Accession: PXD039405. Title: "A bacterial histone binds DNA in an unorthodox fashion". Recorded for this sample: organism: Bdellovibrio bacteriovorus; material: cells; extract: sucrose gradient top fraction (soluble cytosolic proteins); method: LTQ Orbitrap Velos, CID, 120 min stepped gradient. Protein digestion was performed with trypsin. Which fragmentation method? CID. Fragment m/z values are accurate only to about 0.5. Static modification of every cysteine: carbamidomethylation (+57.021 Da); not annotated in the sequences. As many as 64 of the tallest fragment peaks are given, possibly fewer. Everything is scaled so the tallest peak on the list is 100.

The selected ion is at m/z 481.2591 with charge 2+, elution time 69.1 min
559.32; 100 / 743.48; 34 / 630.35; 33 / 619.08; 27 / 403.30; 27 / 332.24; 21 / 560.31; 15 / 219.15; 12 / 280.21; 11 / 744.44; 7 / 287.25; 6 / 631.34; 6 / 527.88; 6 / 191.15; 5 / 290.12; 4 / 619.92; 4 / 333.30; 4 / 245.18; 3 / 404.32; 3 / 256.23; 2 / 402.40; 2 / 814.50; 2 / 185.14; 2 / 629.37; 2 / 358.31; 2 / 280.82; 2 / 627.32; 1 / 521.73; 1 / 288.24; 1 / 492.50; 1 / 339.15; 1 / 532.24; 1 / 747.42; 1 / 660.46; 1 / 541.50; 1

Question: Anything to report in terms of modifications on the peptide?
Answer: No.

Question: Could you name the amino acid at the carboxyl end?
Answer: The residue is arginine (R).

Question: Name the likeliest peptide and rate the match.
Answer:
- FALAPEGTR, probability 0.99

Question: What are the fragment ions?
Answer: y5 = 559.32, y5++ = 280.21, y6 = 630.35, y7 = 743.48, y8 = 814.50, b2 = 219.15, b3 = 332.24, b4 = 403.30, b6 = 629.37, a2 = 191.15, b4 iso1 = 404.32, y5 iso1 = 560.31, y6 iso1 = 631.34, y7 iso1 = 744.44

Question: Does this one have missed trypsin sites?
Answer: There are none.

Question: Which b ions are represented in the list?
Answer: b2, b3, b4 and b6.

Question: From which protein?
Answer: Lysophosphatidic acid acyltransferase (AZI87_12640, A0A161QGL0, Bdellovibrio bacteriovorus), residues 147 to 155 (not unique: other genes encoding it, 2).

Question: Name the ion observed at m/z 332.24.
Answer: The peak at m/z 332.24 belongs to b3, i.e. the first 3 residues (FAL), charge 1+.